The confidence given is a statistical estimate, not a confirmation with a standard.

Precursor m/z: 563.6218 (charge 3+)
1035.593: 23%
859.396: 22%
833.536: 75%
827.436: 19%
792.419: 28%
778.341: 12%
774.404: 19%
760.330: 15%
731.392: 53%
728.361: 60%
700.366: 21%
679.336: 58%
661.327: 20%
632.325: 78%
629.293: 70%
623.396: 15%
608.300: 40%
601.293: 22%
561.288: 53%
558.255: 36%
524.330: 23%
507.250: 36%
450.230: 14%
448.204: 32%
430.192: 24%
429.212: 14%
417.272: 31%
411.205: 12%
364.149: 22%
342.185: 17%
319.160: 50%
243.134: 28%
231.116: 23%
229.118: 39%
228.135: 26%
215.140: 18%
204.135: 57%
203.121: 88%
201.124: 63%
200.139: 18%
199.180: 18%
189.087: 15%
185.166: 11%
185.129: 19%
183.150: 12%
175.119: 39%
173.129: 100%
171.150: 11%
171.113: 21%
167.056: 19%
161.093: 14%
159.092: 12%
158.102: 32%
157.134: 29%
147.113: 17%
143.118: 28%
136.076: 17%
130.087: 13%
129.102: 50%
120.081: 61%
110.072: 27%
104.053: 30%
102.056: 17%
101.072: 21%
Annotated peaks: 203.12 is a2, 632.33 is y6, 629.29 is int PPFSEA, 120.08 is imm. F, 204.14 is y2, 731.39 is y7, 561.29 is y5, 129.10 is y1-H2O, 319.16 is y3, 558.26 is int PPFSE, 448.20 is y4, 104.05 is imm. M, 430.19 is y4-H2O, 231.12 is b2, 364.15 is int FSE, 859.40 is b8, 147.11 is y1, 102.06 is imm. E, 429.21 is int PPFS, 130.09 is y1-NH3
Match: MVPPFSEAVVALEN[+0.9840]GK - very high
Chemical formula: C76H121N17O24S
Monoisotopic mass: 1687.8491 Da
Bonds covered: 9 of 15
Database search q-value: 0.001
Observed mass: 1687.844 Da
Stretches of unproven order: M1-V2, P3-A8

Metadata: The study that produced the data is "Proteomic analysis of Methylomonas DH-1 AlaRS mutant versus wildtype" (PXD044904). Sampled organism(s): Methylomonas sp. Cell lysate proteins (100 µg) in TEAB reduced with DTT, alkylated with IAA, trypsin-digested, desalted on Oasis HLB; nanoLC on PepMap C18 50 cm, 130 min gradient; Q Exactive Plus positive mode, data-dependent top 12. Experimental condition: strain: DH-1; material: cells; medium: nitrate mineral salts medium with 20% methane. Proteolysis: trypsin. Fragment spectra were generated by HCD and measured on Q Exactive Plus.